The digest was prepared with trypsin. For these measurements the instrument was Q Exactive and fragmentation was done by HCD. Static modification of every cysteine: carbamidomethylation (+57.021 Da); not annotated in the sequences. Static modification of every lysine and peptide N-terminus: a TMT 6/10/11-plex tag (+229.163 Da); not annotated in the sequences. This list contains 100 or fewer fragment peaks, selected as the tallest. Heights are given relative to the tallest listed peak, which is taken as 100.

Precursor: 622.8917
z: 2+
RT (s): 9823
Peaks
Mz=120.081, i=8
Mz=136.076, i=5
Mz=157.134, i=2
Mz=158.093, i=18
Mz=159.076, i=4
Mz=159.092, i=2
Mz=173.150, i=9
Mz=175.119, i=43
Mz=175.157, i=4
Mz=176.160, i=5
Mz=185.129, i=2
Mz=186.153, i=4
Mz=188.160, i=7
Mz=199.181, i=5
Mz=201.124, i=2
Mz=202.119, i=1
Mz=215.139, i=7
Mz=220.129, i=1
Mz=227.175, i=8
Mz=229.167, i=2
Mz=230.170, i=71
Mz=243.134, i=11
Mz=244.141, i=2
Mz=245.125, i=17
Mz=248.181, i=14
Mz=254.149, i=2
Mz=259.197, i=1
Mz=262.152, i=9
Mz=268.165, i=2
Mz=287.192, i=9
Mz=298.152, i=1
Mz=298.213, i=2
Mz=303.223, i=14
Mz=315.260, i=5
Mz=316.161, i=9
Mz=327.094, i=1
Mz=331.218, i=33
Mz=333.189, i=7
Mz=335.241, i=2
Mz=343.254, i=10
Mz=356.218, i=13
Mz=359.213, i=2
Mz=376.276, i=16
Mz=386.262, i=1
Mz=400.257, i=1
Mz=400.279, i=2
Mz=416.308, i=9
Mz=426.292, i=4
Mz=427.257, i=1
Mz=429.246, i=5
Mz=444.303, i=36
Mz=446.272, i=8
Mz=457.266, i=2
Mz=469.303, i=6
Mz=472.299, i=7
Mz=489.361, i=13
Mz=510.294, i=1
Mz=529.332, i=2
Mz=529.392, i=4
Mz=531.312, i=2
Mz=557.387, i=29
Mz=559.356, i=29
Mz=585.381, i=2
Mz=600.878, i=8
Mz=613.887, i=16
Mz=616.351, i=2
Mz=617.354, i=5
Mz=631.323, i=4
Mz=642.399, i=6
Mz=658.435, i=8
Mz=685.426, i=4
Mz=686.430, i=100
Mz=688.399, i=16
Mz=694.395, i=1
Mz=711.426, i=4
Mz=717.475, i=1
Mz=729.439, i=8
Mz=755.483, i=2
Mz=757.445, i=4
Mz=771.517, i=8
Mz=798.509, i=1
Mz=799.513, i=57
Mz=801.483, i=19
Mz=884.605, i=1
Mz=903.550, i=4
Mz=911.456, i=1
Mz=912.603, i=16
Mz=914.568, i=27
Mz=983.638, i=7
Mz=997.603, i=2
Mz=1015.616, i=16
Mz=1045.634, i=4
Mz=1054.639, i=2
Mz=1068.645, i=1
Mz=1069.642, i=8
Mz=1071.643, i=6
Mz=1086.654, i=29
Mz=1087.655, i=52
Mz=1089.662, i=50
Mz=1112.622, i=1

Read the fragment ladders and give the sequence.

The 2+ precursor at m/z 622.8917 corresponds to a neutral mass of 1243.769 Da.

y ladder from the C-terminus, baseline water + proton = 19.018:
y1 175.119: +156.101 = R
y2 262.152: +87.033 = S
y3 333.189: +71.037 = A
y4 446.272: +113.083 = L/I
y5 559.356: +113.084 = L/I
y6 688.399: +129.043 = E
y7 801.483: +113.084 = L/I
y8 914.568: +113.085 = L/I
The last y ion falls 330.21 short of MH+, which corresponds to T with the terminal +229.16

b series read N-terminus first; origin at a proton (1.007):
b1 331.218: +330.211 = T with the terminal +229.16
b2 444.303: +113.085 = L/I
b3 557.387: +113.084 = L/I
b4 686.430: +129.043 = E
b5 799.513: +113.083 = L/I
b6 912.603: +113.090 = L/I
b7 983.638: +71.035 = A
From the final b ion to the whole peptide (MH+ minus water): 243.13 = possibly R + S (order not shown)

Peptide: TLIEILASR | calculated mass: 1243.770 Da. Caveat: nothing in these steps tells L from I.

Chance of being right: 0.99
Annotation: 157.13 = LA-CO internal; 158.09 = y_1-NH3; 159.08 = AS internal; 175.12 = y_1; 185.13 = LA internal; 199.18 = LI-CO internal; 215.14 = IE-CO internal; 227.18 = LI internal; 230.17 = tag ion; 243.13 = IE internal; 244.14 = y_2-H2O; 245.13 = y_2-NH3; 262.15 = y_2; 298.21 = ILA internal; 303.22 = a_1; 316.16 = y_3-NH3; 331.22 = b_1; 333.19 = y_3; 356.22 = LIE internal; 416.31 = a_2; 426.29 = b_2-H2O; 427.26 = EILA internal; 429.25 = y_4-NH3; 444.30 = b_2; 446.27 = y_4; 469.30 = LIEI internal; 529.39 = a_3; 557.39 = b_3; 559.36 = y_5; 613.89 = p-H2O++; 658.44 = a_4; 686.43 = b_4; 688.40 = y_6; 771.52 = a_5; 799.51 = b_5; 801.48 = y_7; 884.61 = a_6; 912.60 = b_6; 914.57 = y_8; 983.64 = b_7